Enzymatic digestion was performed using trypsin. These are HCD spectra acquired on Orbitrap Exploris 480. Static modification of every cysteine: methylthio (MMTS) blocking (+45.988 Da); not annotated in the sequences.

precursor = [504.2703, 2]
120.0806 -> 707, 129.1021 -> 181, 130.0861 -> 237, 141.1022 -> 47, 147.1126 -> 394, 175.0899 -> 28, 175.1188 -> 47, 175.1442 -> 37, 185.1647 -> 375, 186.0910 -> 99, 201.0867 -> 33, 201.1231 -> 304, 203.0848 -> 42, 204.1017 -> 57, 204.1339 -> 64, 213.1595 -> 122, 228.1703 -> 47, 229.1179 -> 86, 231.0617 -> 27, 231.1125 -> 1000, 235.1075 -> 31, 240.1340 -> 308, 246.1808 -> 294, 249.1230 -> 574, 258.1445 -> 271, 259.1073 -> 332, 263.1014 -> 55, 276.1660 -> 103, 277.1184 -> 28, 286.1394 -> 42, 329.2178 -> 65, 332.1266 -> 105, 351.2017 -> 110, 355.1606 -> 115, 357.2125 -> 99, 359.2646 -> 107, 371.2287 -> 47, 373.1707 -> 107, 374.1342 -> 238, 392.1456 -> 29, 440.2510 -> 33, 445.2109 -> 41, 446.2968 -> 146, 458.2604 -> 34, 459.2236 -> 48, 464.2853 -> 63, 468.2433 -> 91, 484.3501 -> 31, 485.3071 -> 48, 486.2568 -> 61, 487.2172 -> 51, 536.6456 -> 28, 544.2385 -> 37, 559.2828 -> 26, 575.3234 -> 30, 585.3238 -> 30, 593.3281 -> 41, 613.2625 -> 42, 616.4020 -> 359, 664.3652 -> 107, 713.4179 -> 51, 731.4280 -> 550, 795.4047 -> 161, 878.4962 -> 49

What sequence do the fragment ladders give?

The precursor ion (m/z 504.2703, charge 2+) has a neutral mass of 1006.526 Da.

y-ion series, C-terminus onward, starting at 19.018 (water plus a proton):
y1 147.1126: +128.0948 = K
y2 246.1808: +99.0682 = V
y3 359.2646: +113.0838 = L/I
y4 446.2968: +87.0322 = S
y6 616.4020: +170.1052 = maybe A + V, or G + L/I; order not shown
y7 731.4280: +115.0260 = D
y8 878.4962: +147.0682 = F
Mass difference, last y ion to MH+: 129.04 = E

Stepping through the b ions from the N-terminus, beginning from a proton (1.007):
b2 277.1184: +276.1111 = maybe E + F; order not shown
b3 392.1456: +115.0272 = D

Partial sequence: EFD[170.1052]SLVK. Mass does not tell L from I, so L stands for either.

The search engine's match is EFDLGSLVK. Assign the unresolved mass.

170.1052 Da is LG, whose residues add up to 170.106.
Whole peptide: calculated 1006.534 Da, measured 1006.526.

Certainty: good
Fragment assignments: y1 = 147.1126, y2 = 246.1808, y3 = 359.2646, y4 = 446.2968, y6 = 616.4020, y7 = 731.4280, y8 = 878.4962, b2 = 277.1184, b3 = 392.1456, y1-H2O = 129.1021, y1-NH3 = 130.0861, y2-H2O = 228.1703, y5-H2O = 485.3071, y7-H2O = 713.4179, y7-H2O++ = 357.2125, b2-H2O = 259.1073, b3-H2O = 374.1342, b4-H2O = 487.2172, b5-H2O = 544.2385, a2 = 249.1230, internal-LV-CO = 185.1647, internal-SL = 201.1231, internal-LV = 213.1595, internal-DL = 229.1179, internal-FD-CO = 235.1075, internal-LGS-H2O = 240.1340, internal-LGS = 258.1445, internal-FD = 263.1014, internal-DLG = 286.1394, internal-LGSL = 371.2287, internal-DLGS = 373.1707, immonium F = 120.0806